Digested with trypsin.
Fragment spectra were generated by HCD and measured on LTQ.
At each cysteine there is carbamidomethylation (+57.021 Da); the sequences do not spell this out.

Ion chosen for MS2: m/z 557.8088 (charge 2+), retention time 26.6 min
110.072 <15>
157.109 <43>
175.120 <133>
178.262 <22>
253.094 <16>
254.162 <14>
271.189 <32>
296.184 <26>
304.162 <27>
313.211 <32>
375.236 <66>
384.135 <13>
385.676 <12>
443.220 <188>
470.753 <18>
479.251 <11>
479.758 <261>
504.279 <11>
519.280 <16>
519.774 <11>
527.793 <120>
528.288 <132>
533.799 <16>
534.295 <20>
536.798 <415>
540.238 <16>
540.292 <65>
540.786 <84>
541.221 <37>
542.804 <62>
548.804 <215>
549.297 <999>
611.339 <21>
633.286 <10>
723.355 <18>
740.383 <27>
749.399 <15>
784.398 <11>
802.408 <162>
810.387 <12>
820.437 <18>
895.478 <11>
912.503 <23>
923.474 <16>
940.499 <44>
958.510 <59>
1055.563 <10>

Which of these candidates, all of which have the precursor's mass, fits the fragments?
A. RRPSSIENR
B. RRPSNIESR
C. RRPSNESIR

Answer: C
Matched b and y ions: 7 for A, 9 for B and 11 for C.

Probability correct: 0.99
Assignments: 175.120 = y1 | 375.236 = y3 | 504.279 = y4 | 802.408 = y7 | 958.510 = y8 | 479.758 = y8 2+ | 313.211 = b2 | 611.339 = b5 | 740.383 = b6 | 940.499 = b8 | 470.753 = b8 2+ | 157.109 = y1-H2O | 784.398 = y7-H2O | 296.184 = b2-NH3 | 723.355 = b6-NH3 | 810.387 = b7-NH3 | 923.474 = b8-NH3 | 912.503 = a8 | 548.804 = p-H2O 2+ | 549.297 = p-NH3 2+ | 254.162 = RP internal